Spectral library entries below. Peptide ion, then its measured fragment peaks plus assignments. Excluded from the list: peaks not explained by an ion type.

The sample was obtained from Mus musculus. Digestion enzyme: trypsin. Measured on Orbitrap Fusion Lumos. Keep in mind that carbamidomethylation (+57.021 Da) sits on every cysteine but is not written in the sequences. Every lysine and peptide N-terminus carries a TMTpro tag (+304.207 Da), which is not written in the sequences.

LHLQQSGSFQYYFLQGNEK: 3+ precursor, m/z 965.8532
101.0713 : 20.4% imm Q
110.0718 : 19.3% imm H
120.0813 : 36.0% imm F
136.0762 : 34.1% imm Y
242.1522 : 8.5% int. LQ
276.1350 : 13.2% int. FQ
278.1844 : 16.4% b2²⁺
283.1460 : 10.7% int. YF-CO
305.2158 : 27.0% tag ion
311.1382 : 7.6% int. YF
327.1338 : 9.4% int. YY
334.7260 : 8.7% b3²⁺
390.3056 : 10.4% a1
398.7556 : 37.4% b4²⁺
418.3001 : 43.7% b1
451.3220 : 54.5% y1
462.7850 : 48.6% b5²⁺
497.2983 : 12.4% b6-H2O²⁺
497.7897 : 7.7% b6-NH3²⁺
506.3040 : 21.0% b6²⁺
525.8067 : 18.3% b7-H2O²⁺
527.3660 : 16.2% a2
534.8102 : 18.0% b7²⁺
555.3608 : 74.7% b2
569.3232 : 87.3% b8-H2O²⁺
578.3277 : 49.5% b8²⁺
580.3652 : 26.5% y2
640.4505 : 11.2% a3
642.8586 : 51.3% b9-H2O²⁺
651.8641 : 24.2% b9²⁺
668.4446 : 56.6% b3
694.4080 : 24.2% y3
706.8804 : 12.0% b10-H2O²⁺
707.3821 : 18.3% b10-NH3²⁺
715.8923 : 100.0% b10²⁺
751.4302 : 83.0% y4
796.5055 : 52.9% b4
861.4727 : 11.4% y5-H2O
862.4633 : 32.3% y5-NH3
879.4877 : 33.4% y5
924.5630 : 26.6% b5
992.5711 : 21.2% y6
1011.5950 : 8.3% b6
1139.6425 : 15.7% y7
1155.6387 : 10.8% b8
1302.7107 : 12.5% b9
ID confidence: very high

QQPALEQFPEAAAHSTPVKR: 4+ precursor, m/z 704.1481
101.0712 : 17.9% imm Q
102.0557 : 8.0% imm E
110.0719 : 21.9% imm H
120.0814 : 30.2% imm F
141.1027 : 4.9% int. PA-CO
169.0973 : 9.2% int. PA
175.1199 : 11.3% y1
199.1078 : 9.7% int. TP
227.1040 : 12.9% int. PE
240.0985 : 11.4% int. EQ-H2O
243.1354 : 9.7% int. LE
258.1101 : 6.9% int. EQ
282.1821 : 6.0% int. PAL
298.1413 : 11.1% int. PEA
305.2167 : 8.2% tag ion
369.1796 : 7.6% int. PEAA
411.2272 : 6.5% int. PALE
433.2760 : 35.3% b1
523.3050 : 4.8% y12³⁺
523.6381 : 8.4% y12³⁺ isotope
533.3391 : 8.5% a2
561.3342 : 100.0% b2
564.8444 : 10.2% y7²⁺
565.3434 : 12.0% y7²⁺ isotope
600.3674 : 7.3% y8²⁺
635.8829 : 12.5% y9²⁺
671.4016 : 20.5% y10²⁺
701.4316 : 8.6% a4
729.4264 : 60.0% b4
735.9268 : 8.6% y11²⁺
775.9372 : 6.6% y12-NH3²⁺
784.4537 : 40.0% y12²⁺
784.9518 : 59.4% y12²⁺ isotope
803.5472 : 10.4% y4
814.5182 : 4.9% a5
842.5104 : 19.9% b5
971.5526 : 17.1% b6
991.6295 : 16.6% y6
1099.6163 : 9.0% b7
1199.7239 : 8.8% y8
ID confidence: very high